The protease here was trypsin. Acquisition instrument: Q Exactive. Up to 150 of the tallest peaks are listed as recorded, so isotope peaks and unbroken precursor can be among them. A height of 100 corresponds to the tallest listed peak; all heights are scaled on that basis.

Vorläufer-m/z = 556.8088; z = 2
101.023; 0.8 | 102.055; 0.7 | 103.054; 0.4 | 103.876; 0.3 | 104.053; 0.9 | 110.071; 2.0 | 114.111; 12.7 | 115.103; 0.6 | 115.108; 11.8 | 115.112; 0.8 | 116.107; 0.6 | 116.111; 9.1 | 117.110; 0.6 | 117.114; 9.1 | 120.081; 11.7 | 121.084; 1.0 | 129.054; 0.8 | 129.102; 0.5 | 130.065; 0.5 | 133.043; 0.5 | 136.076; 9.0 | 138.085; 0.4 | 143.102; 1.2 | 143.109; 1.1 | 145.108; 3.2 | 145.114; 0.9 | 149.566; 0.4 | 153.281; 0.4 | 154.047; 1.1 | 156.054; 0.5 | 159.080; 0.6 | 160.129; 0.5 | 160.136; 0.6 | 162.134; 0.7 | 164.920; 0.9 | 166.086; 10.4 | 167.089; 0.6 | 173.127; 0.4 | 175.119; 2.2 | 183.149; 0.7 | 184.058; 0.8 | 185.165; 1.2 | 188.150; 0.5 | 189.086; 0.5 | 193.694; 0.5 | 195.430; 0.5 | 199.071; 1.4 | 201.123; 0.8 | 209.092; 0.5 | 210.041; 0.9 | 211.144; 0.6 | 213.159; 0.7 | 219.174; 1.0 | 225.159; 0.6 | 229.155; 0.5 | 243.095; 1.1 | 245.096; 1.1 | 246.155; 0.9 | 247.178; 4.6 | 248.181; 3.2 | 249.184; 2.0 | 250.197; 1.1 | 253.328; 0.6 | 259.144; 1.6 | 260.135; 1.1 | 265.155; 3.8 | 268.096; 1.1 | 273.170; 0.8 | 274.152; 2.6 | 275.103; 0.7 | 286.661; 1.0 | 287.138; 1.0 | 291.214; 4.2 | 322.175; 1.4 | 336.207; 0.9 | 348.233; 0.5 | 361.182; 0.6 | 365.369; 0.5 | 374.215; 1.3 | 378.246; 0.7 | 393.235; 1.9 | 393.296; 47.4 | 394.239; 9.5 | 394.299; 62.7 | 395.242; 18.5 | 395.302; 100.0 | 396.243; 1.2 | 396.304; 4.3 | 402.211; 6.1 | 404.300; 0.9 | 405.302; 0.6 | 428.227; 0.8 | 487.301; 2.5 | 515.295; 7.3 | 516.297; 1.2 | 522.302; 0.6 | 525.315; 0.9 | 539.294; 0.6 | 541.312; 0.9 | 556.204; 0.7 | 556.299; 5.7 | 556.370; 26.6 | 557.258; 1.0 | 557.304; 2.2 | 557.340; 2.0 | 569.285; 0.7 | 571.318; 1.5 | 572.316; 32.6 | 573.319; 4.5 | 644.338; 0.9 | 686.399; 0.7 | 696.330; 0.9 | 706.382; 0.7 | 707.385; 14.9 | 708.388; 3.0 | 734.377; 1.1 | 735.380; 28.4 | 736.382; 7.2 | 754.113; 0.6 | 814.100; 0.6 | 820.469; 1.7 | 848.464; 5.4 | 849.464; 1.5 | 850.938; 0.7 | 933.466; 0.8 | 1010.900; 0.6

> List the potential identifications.
- [+144.1021]-EQLGYIVF [99%]

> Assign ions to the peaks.
- Imm-E, 102.055
- tag reporter, 114.111
- tag reporter, 115.103
- tag reporter, 115.108
- tag reporter, 115.112
- tag reporter, 116.107
- tag reporter, 116.111
- tag reporter, 117.110
- tag reporter, 117.114
- Imm-F, 120.081
- Imm-F 13C, 121.084
- Imm-Y, 136.076
- intact tag, 145.108
- y1, 166.086
- y1 13C, 167.089
- a1, 246.155
- y2, 265.155
- b1, 274.152
- a2, 374.215
- b2, 402.211
- a3, 487.301
- b3, 515.295
- b3 13C, 516.297
- b4, 572.316
- b4 13C, 573.319
- a5, 707.385
- a5 13C, 708.388
- b5, 735.380
- b5 13C, 736.382
- a6, 820.469
- b6, 848.464
- b6 13C, 849.464

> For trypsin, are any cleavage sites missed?
None were missed.

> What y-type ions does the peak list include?
y1 and y2.

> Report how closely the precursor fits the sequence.
Using the theoretical m/z of 556.8090, one obtains an error of -0.4 ppm.

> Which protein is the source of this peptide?
Insulin-degrading enzyme (Ide, Q9JHR7), residues 827 to 834.